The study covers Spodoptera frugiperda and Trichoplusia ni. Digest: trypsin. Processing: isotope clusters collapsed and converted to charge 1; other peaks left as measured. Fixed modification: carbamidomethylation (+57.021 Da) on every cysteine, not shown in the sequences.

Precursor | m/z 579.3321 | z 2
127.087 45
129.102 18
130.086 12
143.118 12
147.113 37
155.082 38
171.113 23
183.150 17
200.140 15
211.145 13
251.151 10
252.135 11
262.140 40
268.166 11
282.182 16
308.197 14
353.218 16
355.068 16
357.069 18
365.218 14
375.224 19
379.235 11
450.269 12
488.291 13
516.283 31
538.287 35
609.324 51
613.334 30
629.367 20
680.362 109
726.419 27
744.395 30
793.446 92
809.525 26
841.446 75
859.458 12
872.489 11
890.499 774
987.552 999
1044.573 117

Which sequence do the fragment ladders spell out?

Precursor (2+) at m/z 579.3321: neutral mass 1156.650 Da.

In the y series, reading runs from the C-terminus and begins at water plus a proton (19.018):
y1 147.113: +128.095 = K
y2 262.140: +115.027 = D
y3 375.224: +113.084 = L/I
y4 538.287: +163.063 = Y
y5 609.324: +71.037 = A
y6 680.362: +71.038 = A
y7 793.446: +113.084 = L/I
y8 890.499: +97.053 = P
y9 987.552: +97.053 = P
y10 1044.573: +57.021 = G
MH+ exceeds the last y ion by 113.08, corresponding to L/I

b series from the N-terminal end, starting value H+ (1.007):
b2 171.113: +170.106 = possibly A + V, or G + L/I
b3 268.166: +97.053 = P
b4 365.218: +97.052 = P

The matching peptide is LGPPLAAYLDK; 1156.649 Da is its calculated mass. Note that the steps do not separate L from I.

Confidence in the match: 99%
Explained peaks: 987.552 -> y9 | 890.499 -> y8 | 1044.573 -> y10 | 680.362 -> y6 | 793.446 -> y7 | 609.324 -> y5 | 127.087 -> GP-CO internal | 262.140 -> y2 | 155.082 -> GP internal | 147.113 -> y1 | 538.287 -> y4 | 516.283 -> PLAAY internal | 613.334 -> PPLAAY internal | 171.113 -> b2 | 629.367 -> PLAAYL internal | 375.224 -> y3 | 129.102 -> y1-H2O | 183.150 -> PL-CO internal | 353.218 -> PLAA internal | 282.182 -> PLA internal | 308.197 -> PPL internal | 365.218 -> b4 | 211.145 -> PL internal | 450.269 -> PPLAA internal | 130.086 -> y1-NH3 | 143.118 -> a2 | 379.235 -> PPLA internal | 252.135 -> GPP internal | 268.166 -> b3 | 872.489 -> y8-H2O